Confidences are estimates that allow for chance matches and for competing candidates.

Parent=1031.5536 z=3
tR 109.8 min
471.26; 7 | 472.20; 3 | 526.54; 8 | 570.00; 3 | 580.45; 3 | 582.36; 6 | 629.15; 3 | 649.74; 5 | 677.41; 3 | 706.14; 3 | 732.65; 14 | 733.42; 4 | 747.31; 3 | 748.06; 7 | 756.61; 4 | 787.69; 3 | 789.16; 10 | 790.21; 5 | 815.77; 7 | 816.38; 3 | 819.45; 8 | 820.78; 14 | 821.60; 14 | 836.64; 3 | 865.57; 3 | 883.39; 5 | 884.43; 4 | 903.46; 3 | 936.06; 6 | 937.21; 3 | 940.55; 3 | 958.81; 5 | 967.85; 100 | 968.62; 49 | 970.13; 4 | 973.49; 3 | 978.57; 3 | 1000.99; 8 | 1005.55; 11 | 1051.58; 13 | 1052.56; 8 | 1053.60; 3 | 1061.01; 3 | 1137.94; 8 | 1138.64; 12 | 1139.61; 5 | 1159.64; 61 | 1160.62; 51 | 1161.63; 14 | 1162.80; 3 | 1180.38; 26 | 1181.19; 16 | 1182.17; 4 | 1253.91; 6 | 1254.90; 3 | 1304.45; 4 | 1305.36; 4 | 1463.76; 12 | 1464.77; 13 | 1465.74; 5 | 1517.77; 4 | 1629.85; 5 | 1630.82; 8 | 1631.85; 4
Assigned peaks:
582.36: y2
1051.58: y7
1138.64: y8
570.00: y8++
1463.76: y11
732.65: y11++
789.16: y12++
967.85: y15++
1137.94: y18++
819.45: b4
973.49: b6
1159.64: b7
1629.85: b11
1052.56: y7 iso1
1139.61: y8 iso1
1160.62: b7 iso1
1464.77: y11 iso1
Best hit: [TMTpro]-WLNTPGWPPYLPDLSPGDSLMK[TMTpro] [0.90]
Precursor error: +1.7 ppm | Bonds covered: 8 of 21 | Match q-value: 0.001 | Protein's organism: Homo sapiens | Observed mass: 3091.639 Da | Order not shown by the fragments: W1-T4, P5-G6, P8-Y10, P12-L14, P16-L20, M21-K22

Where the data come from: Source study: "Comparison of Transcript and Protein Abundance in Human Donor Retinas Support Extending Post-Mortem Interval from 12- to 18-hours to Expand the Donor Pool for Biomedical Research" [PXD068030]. The sample is from Homo sapiens. Recorded for this sample: material: retina (macular punch inferior to fovea); mixed in multiplex: post-mortem interval 12 h and 18 h, 7 donors; fraction: high pH fraction 35% acetonitrile. The proteins had been digested by trypsin. Fragmentation was carried out by CID, with Orbitrap Eclipse as the instrument. The fragment scans are low resolution (about ±0.5 m/z).